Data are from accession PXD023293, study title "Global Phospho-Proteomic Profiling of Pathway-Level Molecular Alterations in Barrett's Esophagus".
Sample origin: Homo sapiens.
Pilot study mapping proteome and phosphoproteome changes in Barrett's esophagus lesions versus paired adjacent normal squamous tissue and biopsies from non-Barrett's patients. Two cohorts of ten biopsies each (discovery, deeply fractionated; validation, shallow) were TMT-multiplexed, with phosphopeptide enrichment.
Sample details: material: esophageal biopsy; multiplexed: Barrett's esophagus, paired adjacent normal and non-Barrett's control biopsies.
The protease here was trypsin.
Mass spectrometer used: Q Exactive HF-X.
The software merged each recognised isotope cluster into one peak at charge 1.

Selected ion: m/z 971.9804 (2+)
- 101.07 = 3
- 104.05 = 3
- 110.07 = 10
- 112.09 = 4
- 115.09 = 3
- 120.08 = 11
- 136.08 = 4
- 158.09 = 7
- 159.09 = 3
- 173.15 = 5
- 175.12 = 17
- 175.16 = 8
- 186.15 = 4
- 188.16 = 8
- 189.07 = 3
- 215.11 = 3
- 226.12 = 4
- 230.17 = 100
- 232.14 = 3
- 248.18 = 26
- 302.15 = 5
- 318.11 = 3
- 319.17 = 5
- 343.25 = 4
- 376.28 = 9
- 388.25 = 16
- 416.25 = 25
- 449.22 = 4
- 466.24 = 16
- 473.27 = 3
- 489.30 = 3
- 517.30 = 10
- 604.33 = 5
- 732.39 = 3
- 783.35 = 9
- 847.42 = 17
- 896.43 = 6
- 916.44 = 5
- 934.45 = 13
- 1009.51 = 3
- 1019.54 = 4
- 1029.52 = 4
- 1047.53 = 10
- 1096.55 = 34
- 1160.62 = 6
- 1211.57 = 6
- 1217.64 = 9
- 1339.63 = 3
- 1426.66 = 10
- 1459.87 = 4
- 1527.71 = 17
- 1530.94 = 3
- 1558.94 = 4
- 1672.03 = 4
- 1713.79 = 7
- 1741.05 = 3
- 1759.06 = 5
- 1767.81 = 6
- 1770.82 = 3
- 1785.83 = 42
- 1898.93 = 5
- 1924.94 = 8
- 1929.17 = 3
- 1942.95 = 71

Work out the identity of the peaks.
mz,ion
175.12,y(1)
232.14,y(2)
319.17,y(3)
466.24,y(4)
783.35,y(7)
896.43,y(8)
1009.51,y(9)
1096.55,y(10)
1211.57,y(11)
1339.63,y(12)
1426.66,y(13)
1527.71,y(14)
416.25,b(1)
517.30,b(2)
604.33,b(3)
732.39,b(4)
847.42,b(5)
934.45,b(6)
1047.53,b(7)
1160.62,b(8)
1217.64,b(9)
158.09,y(1)-NH3
215.11,y(2)-NH3
302.15,y(3)-NH3
449.22,y(4)-NH3
916.44,b(6)-H2O
1029.52,b(7)-H2O
388.25,a(1)
489.30,a(2)
1019.54,a(7)
1942.95,precursor
189.07,int GM
318.11,int GME
101.07,immonium Q
104.05,immonium M
112.09,immonium R-NH3
120.08,immonium F
159.09,immonium W
230.17,tag ion

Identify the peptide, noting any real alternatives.
[TMT6plex]-WTSQDSLLGMEFSGR
Confidence in the match: 0.99

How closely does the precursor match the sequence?
The calculated value is m/z 971.9802, and the resulting error is +0.3 ppm.

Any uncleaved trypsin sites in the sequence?
No missed cleavages.